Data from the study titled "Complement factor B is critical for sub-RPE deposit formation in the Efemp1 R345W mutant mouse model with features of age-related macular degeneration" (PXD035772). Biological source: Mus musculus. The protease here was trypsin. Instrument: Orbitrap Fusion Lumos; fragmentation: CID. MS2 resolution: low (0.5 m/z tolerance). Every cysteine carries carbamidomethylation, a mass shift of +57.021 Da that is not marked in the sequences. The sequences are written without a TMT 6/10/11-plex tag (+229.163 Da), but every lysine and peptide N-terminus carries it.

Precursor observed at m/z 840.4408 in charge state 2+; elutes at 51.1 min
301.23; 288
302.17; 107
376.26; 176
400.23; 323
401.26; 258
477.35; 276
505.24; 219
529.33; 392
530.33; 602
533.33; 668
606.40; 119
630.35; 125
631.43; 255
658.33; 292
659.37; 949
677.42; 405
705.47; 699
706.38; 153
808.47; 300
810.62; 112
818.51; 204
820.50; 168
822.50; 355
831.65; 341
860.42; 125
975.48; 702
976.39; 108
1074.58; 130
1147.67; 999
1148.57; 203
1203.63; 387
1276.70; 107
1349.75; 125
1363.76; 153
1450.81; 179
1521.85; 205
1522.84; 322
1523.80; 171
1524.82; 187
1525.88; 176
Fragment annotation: 1147.67 is y8 | 975.48 is b7 | 705.47 is y4 | 533.33 is b3 | 1203.63 is b9 | 831.65 is prec-H2O^2 | 477.35 is y2 | 505.24 is a3 | 1148.57 is y8+i | 376.26 is y1 or a2 | 820.50 is y5 | 706.38 is y4+i | 1363.76 is y10 | 1074.58 is b8 | 630.35 is b4 | 860.42 is b6 | 606.40 is y3 | 976.39 is b7+i | 1276.70 is y9
Putative peptide: SSEPTEDVETK [confident, 99%]
Modified residues: only the fixed ones | Calculated monoisotopic mass: 1678.8667 Da | Precursor error: +0.2 ppm | Share of listed intensity explained: 49% | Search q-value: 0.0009 | Precursor neutral mass: 1678.867 Da | Order taken from the database: T5-E6, T10-K11